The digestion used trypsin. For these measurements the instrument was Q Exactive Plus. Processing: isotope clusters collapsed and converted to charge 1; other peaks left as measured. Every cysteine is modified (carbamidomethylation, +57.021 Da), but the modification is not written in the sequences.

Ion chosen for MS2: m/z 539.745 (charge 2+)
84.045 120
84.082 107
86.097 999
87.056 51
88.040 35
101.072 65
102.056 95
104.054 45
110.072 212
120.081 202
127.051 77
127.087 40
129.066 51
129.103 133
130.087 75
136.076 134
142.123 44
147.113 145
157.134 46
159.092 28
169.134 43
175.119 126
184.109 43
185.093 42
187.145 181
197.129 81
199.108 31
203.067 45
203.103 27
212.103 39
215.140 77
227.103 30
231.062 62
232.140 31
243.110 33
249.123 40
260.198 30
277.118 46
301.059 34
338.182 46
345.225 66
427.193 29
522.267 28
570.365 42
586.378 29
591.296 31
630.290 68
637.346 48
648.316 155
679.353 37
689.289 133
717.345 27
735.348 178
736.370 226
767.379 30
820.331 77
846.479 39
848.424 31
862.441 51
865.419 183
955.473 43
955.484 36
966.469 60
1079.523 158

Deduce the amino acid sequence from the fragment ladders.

For precursor m/z 539.745 and charge 2+: neutral mass 1077.475 Da.

Start at 19.018 (water plus a proton) and follow the y series from the C-terminus:
y1 175.119: +156.101 = R
y3 345.225: +170.106 = possibly A + V, or G + L/I
y5 591.296: +246.071 = possibly D + M
y6 648.316: +57.020 = G
y7 735.348: +87.032 = S
y8 848.424: +113.076 = L/I
What remains between the final y ion and the whole peptide (MH+)? 230.06 = perhaps D + D

Sequence with mass gaps: [gap 230.06]LSG[gap 246.071][gap 170.106]R. L is written for L/I.

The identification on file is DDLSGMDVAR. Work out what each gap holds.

230.06 = DD (calculated 230.054)
246.071 = MD (calculated 246.067)
170.106 = VA (calculated 170.106)
Its calculated mass is 1077.476 Da, and the precursor gives 1077.475.

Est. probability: 99%
Fragment assignments: {"86.097": "Imm-L/I", "88.040": "a1", "104.054": "Imm-M", "175.119": "y1", "203.067": "a2", "231.062": "b2", "345.225": "y3", "591.296": "y5", "648.316": "y6", "735.348": "y7", "848.424": "y8"}